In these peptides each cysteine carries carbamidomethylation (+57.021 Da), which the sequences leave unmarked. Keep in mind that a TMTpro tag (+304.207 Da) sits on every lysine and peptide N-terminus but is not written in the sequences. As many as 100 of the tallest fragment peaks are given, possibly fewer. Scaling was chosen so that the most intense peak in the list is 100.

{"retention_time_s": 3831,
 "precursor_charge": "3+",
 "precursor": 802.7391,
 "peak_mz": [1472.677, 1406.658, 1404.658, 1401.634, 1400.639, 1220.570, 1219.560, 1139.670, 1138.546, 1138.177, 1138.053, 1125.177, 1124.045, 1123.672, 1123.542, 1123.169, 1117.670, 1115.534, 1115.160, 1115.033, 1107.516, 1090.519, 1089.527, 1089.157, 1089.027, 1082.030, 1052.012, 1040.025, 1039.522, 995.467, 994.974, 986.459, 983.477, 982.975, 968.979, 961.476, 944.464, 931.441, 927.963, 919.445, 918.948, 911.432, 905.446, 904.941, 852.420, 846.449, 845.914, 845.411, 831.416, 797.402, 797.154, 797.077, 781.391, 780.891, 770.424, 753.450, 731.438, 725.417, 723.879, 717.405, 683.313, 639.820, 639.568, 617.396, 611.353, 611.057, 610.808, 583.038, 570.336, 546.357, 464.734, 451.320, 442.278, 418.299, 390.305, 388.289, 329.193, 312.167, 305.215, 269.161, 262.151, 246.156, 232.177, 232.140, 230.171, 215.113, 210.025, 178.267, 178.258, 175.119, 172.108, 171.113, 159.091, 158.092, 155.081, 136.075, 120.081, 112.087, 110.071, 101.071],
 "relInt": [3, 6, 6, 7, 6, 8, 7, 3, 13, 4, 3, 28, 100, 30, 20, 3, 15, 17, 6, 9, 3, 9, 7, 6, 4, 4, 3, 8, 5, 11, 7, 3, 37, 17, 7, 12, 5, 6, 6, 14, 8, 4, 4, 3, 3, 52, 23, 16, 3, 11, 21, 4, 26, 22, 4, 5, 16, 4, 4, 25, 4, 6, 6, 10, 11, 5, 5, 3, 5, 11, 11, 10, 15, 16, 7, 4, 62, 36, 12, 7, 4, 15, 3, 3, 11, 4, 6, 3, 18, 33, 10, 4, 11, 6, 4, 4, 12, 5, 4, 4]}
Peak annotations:
y1+ +R: 175.119
y2+ +G: 232.140
y3+ +P: 329.193
y4+ +I: 442.278
y5+ +Q: 570.336
y6+ +F: 717.405
y7+ +E: 846.449
y8+ +D: 961.476
y9+ +E: 1090.519
y10+ +E: 1219.560
y16++: 994.974
b1+ +L: 418.299
b2+ +Q: 546.357
b3+ +A: 617.396
b4+ +N: 731.438
b10++: 780.891
b11++ +E: 845.411
b12++ +F: 918.948
b13++ +Q: 982.975
b14++ +I: 1039.522
y1-NH3+: 158.092
y2-NH3+: 215.113
y3-NH3+: 312.167
y12-NH3+: 1472.677
y16-NH3++: 986.459
a1+: 390.305
Q immonium: 101.071
R-NH3 immonium: 112.087
F immonium: 120.081
W immonium: 159.091
cleaved tag: 305.215
b10++ iso1: 781.391
b11++ iso1: 845.914
b12++ iso1: 919.445
b13++ iso1: 983.477
y16++ iso1: 995.467
b14++ iso1: 1040.025
y10+ iso1: 1220.570
Candidate: LQANWNREEDEFQIPGR
Confidence in the match: 90%
Elemental formula: C99[13C]7H161N29[15N]2O33; Calculated monoisotopic mass: 2405.2049 Da; Precursor error: -3.9 ppm; Backbone bonds with an ion: 14 of 16; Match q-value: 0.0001; Organism: Mus musculus; Observed mass: 2405.195 Da

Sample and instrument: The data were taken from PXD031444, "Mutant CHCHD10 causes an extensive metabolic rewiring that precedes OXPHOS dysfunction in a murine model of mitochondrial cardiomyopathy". Material from Mus musculus was analysed. The sample: material: heart. Enzyme used for proteolysis: trypsin. Instrument: Orbitrap Fusion Lumos, HCD.